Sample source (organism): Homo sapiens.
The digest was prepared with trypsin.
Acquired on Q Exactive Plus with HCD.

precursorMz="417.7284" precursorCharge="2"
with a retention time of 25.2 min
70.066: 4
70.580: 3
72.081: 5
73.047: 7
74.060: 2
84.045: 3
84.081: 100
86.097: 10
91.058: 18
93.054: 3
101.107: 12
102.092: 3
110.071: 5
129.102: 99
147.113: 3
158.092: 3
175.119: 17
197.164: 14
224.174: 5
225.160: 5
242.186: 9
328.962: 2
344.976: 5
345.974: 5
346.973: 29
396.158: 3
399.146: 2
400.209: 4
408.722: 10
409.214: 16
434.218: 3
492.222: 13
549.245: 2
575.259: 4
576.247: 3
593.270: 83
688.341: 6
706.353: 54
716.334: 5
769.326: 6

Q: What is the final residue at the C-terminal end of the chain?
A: Arginine, written R.

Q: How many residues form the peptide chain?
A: 7 residues long.

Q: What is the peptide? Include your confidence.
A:
- KLTGMER (prob. 85%)

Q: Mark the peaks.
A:
84.081  imm. K-NH3
593.270  y5
706.353  y6
175.119  y1
409.214  precursor-NH3^2
492.222  y4
101.107  a1
86.097  imm. L/I
408.722  precursor-H2O^2
242.186  b2
688.341  y6-H2O
224.174  b2-H2O
225.160  b2-NH3
575.259  y5-H2O
84.045  imm. E-H2O
576.247  y5-NH3
158.092  y1-NH3
74.060  imm. T